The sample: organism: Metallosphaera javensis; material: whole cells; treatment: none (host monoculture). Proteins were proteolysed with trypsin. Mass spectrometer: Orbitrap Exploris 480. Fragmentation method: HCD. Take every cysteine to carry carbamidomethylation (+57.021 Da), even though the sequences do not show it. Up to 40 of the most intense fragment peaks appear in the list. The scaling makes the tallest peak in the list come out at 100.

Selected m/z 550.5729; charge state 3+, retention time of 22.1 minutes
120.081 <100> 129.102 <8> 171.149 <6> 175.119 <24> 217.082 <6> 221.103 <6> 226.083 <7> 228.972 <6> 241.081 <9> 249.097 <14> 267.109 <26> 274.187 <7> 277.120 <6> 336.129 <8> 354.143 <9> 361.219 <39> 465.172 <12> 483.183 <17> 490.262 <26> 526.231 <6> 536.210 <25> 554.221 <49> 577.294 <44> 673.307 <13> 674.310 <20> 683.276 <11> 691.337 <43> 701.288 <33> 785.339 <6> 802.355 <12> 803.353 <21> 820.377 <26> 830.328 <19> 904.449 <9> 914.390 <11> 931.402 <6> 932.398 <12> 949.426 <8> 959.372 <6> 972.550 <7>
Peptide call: Q(deam)HSEAFEENSESVR
P(correct): 0.99
Molecular formula: C67H100N20O29
Theoretical neutral mass: 1648.6965 Da
Error: +0.2 ppm
Bond coverage: 12 of 13
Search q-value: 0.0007
Fragment ions:
imm. F	120.081
y1	175.119
internal SE	217.082
b2-H2O	249.097
b2	267.109
y2	274.187
internal FE	277.120
b3-H2O	336.129
b3	354.143
y3	361.219
b4-H2O	465.172
b4	483.183
y4	490.262
b5-H2O	536.210
b5	554.221
y5	577.294
y6-NH3	674.310
b6-H2O	683.276
y6	691.337
b6	701.288
y7-NH3	803.353
y7	820.377
b7	830.328
y8-H2O	931.402
y8-NH3	932.398
y8	949.426
b8	959.372